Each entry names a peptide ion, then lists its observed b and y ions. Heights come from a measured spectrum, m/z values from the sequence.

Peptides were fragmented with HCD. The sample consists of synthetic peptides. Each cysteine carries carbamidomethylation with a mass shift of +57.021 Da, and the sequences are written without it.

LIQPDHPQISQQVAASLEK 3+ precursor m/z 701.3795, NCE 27
147.113,"2" "y1";
227.175,"31" "b2";
276.155,"4" "y2";
355.234,"17" "b3";
389.239,"2" "y3";
465.246,"1" "b8(2+)";
476.271,"6" "y4";
487.269,"1" "y9(2+)";
530.785,"1" "y10(2+)";
547.309,"6" "y5";
565.304,"1" "b10(2+)";
618.346,"21" "y6";
629.333,"2" "b11(2+)";
693.362,"7" "b12(2+)";
699.883,"8" "y13(2+)";
704.373,"2" "b6";
717.414,"14" "y7";
742.896,"1" "b13(2+)";
768.412,"6" "y14(2+)";
825.926,"2" "y15(2+)";
845.473,"9" "y8";
874.452,"100" "y16(2+)";
929.484,"38" "b8";
938.482,"25" "y17(2+)";
973.531,"3" "y9";
995.024,"7" "y18(2+)";
1042.568,"3" "b9";
1060.563,"6" "y10";
1129.600,"1" "b10";
1173.647,"3" "y11";
1257.659,"1" "b11";
1398.759,"7" "y13"

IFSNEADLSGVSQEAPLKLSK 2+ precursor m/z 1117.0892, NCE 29
147.113,"7" "y1";
234.145,"23" "y2";
261.160,"19" "b2";
347.229,"32" "y3";
348.192,"6" "b3";
462.235,"6" "b4";
475.324,"25" "y4";
591.277,"16" "b5";
662.314,"9" "b6";
672.380,"4" "y13(2+)";
685.461,"100" "y6";
728.922,"4" "y14(2+)";
756.498,"40" "y7";
777.341,"35" "b7";
821.954,"8" "y16(2+)";
885.540,"15" "y8";
890.425,"14" "b8";
943.497,"13" "y18(2+)";
943.978,"15" "b18(2+)";
977.457,"6" "b9";
987.013,"38" "y19(2+)";
1000.520,"4" "b19(2+)";
1013.599,"8" "y9";
1034.479,"5" "b10";
1044.036,"5" "b20(2+)";
1060.547,"14" "y20(2+)";
1100.631,"82" "y10";
1133.547,"13" "b11";
1199.699,"12" "y11";
1256.721,"58" "y12";
1343.753,"89" "y13";
1456.837,"33" "y14";
1477.681,"3" "b14";
1548.718,"7" "b15";
1571.864,"31" "y15";
1642.901,"22" "y16";
1771.944,"8" "y17";
1973.019,"6" "y19"

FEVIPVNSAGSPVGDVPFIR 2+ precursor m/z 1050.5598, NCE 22
175.119,"6" "y1";
277.118,"13" "b2";
288.203,"3" "y2";
376.187,"66" "b3";
489.271,"37" "b4";
532.324,"27" "y4";
572.311,"1" "y11(2+)";
586.324,"2" "b5";
631.393,"9" "y5";
685.392,"4" "b6";
799.435,"4" "b7";
803.441,"8" "y7";
806.428,"100" "y16(2+)";
862.970,"16" "y17(2+)";
886.467,"4" "b8";
912.504,"2" "y18(2+)";
957.504,"7" "b9";
999.562,"19" "y9";
1014.525,"3" "b10";
1086.594,"4" "y10";
1101.557,"9" "b11";
1143.616,"13" "y11";
1214.653,"5" "y12";
1297.679,"5" "b13";
1301.685,"9" "y13";
1415.728,"7" "y14";
1568.796,"7" "b16";
1611.849,"57" "y16"

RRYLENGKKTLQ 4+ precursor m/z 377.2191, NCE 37
147.076,"18" "y1";
157.108,"12" "b2(2+)";
238.640,"8" "b3(2+)";
295.182,"21" "b4(2+)";
359.703,"64" "b5(2+)";
382.556,"15" "b9(3+)";
416.239,"10" "b10(3+)";
416.725,"36" "b6(2+)";
445.236,"43" "b7(2+)";
459.256,"42" "y8(2+)";
509.283,"100" "b8(2+)";
573.331,"37" "b9(2+)";
889.464,"13" "b7"

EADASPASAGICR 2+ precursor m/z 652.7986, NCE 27
175.119,"1" "y1";
201.087,"4" "b2";
316.114,"10" "b3";
335.150,"4" "y2";
367.684,"1" "y7(2+)";
387.151,"6" "b4";
416.211,"23" "y8(2+)";
448.234,"1" "y3";
459.727,"7" "y9(2+)";
474.183,"13" "b5";
495.245,"1" "y10(2+)";
505.255,"10" "y4";
552.759,"1" "y11(2+)";
571.236,"1" "b6";
576.292,"7" "y5";
588.277,"1" "y12(2+)";
642.273,"1" "b7";
663.324,"11" "y6";
729.305,"1" "b8";
734.361,"6" "y7";
800.342,"1" "b9";
831.414,"100" "y8";
857.364,"1" "b10";
918.446,"22" "y9";
970.448,"1" "b11";
989.483,"6" "y10";
1104.510,"6" "y11";
1175.547,"1" "y12"

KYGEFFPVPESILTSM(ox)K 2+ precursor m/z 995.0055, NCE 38
147.113,"31" "y1";
292.166,"24" "b2";
294.148,"43" "y2";
349.187,"10" "b3";
381.180,"50" "y3";
478.230,"23" "b4";
482.228,"50" "y4";
595.312,"39" "y5";
625.298,"23" "b5";
772.366,"59" "b6";
795.428,"8" "y7";
869.419,"15" "b7";
968.488,"100" "b8";
1021.523,"67" "y9";
1217.645,"19" "y11";
1281.615,"20" "b11"

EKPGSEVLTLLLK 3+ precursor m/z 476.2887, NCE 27
147.113,"9" "y1";
187.144,"6" "y3(2+)";
243.686,"1" "y4(2+)";
258.145,"2" "b2";
260.197,"15" "y2";
294.210,"4" "y5(2+)";
314.650,"1" "b6(2+)";
350.752,"11" "y6(2+)";
364.185,"3" "b7(2+)";
373.281,"18" "y3";
400.286,"2" "y7(2+)";
412.219,"1" "b4";
420.727,"1" "b8(2+)";
486.365,"26" "y4";
499.251,"3" "b5";
585.361,"11" "y11(2+)";
587.413,"100" "y5";
628.294,"32" "b6";
649.408,"2" "y12(2+)";
700.497,"83" "y6";
727.362,"23" "b7";
799.565,"13" "y7";
840.446,"2" "b8";
928.608,"1" "y8";
941.494,"1" "b9";
1015.640,"1" "y9";
1072.661,"1" "y10";
1167.662,"1" "b11"

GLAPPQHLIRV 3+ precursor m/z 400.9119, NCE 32
118.086,"8" "y1";
171.113,"50" "b2";
242.150,"5" "b3";
274.187,"6" "y2";
319.211,"14" "y5(2+)";
383.240,"3" "y6(2+)";
387.271,"14" "y3";
431.767,"65" "y7(2+)";
480.293,"91" "y8(2+)";
500.355,"21" "y4";
515.811,"4" "y9(2+)";
637.414,"52" "y5";
765.473,"23" "y6";
862.526,"100" "y7";
959.578,"2" "y8"

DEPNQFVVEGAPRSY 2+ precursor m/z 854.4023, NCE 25
182.081,"1" "y1";
245.077,"4" "b2";
269.113,"1" "y2";
342.130,"1" "b3";
390.188,"1" "y7(2+)";
425.214,"1" "y3";
456.173,"1" "b4";
489.256,"1" "y9(2+)";
522.267,"32" "y4";
584.231,"6" "b5";
593.304,"5" "y5";
626.820,"1" "y11(2+)";
650.326,"22" "y6";
683.841,"1" "y12(2+)";
720.349,"1" "b13(2+)";
731.299,"8" "b6";
732.367,"100" "y13(2+)";
763.865,"1" "b14(2+)";
779.368,"22" "y7";
796.889,"1" "y14(2+)";
830.368,"8" "b7";
878.437,"30" "y8";
929.436,"4" "b8";
977.505,"19" "y9";
1058.479,"3" "b9";
1115.500,"1" "b10";
1124.573,"15" "y10";
1186.537,"4" "b11";
1252.632,"4" "y11";
1366.675,"2" "y12";
1463.728,"2" "y13"

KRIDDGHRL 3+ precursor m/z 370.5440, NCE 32
213.135,"45" "y3(2+)";
241.645,"38" "y4(2+)";
257.161,"6" "b4(2+)";
285.203,"9" "b2";
288.203,"27" "y2";
299.159,"7" "y5(2+)";
314.674,"5" "b5(2+)";
398.287,"8" "b3";
413.214,"9" "y7(2+)";
425.262,"22" "y3";
482.283,"100" "y4";
491.265,"13" "y8(2+)";
513.314,"13" "b4";
597.310,"20" "y5";
628.341,"6" "b5";
712.337,"8" "y6"